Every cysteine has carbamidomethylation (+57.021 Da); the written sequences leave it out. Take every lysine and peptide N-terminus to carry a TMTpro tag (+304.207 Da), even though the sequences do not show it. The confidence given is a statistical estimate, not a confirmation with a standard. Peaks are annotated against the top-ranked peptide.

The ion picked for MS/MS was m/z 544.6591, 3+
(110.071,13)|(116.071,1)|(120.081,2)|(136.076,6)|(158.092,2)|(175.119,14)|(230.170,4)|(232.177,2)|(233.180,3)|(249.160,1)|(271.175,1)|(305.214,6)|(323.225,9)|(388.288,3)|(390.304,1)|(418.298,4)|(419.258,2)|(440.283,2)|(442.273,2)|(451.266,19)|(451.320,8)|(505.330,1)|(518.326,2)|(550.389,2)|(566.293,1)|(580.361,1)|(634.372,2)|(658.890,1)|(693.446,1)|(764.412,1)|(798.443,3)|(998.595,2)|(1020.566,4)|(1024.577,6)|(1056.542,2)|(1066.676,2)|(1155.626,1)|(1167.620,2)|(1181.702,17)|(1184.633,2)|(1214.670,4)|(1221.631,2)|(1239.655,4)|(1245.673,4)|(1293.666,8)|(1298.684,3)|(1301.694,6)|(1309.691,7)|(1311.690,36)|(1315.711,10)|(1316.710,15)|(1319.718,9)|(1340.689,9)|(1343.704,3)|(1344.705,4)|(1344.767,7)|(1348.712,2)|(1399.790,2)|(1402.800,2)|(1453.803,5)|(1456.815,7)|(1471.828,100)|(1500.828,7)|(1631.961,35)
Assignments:
175.119	y1
451.266	y3
566.293	y4
998.595	y5
1214.670	y7
418.298	b1
505.330	b2
634.372	b3
1066.676	b4
1181.702	b5
1344.767	b6
158.092	y1-NH3
271.175	y2-NH3
390.304	a1
1631.961	p
136.076	Imm-Y
305.214	whole tag
Best hit: LSEKDYIR (0.99)
Mods: only the fixed ones
Molecular formula: C61[13C]14H124N14[15N]4O21
Theoretical neutral mass: 1630.9540 Da
Mass error: +0.9 ppm
Explained intensity: 27%
Bond coverage: 7 of 7
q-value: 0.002
Protein match: Obg-like ATPase 1 (Ola1, A0JPJ7)
Protein's organism: Rattus norvegicus

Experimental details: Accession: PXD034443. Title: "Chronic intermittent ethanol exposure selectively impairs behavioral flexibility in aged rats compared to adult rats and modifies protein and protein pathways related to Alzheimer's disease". The material is from Rattus norvegicus. Conditions of this sample: material: hippocampus; time: aged (70 weeks old at start); tmt mix: ethanol gavage and water gavage rats; fraction: 6. The protein sample was treated with trypsin for digestion. Analysis was carried out on Q Exactive HF.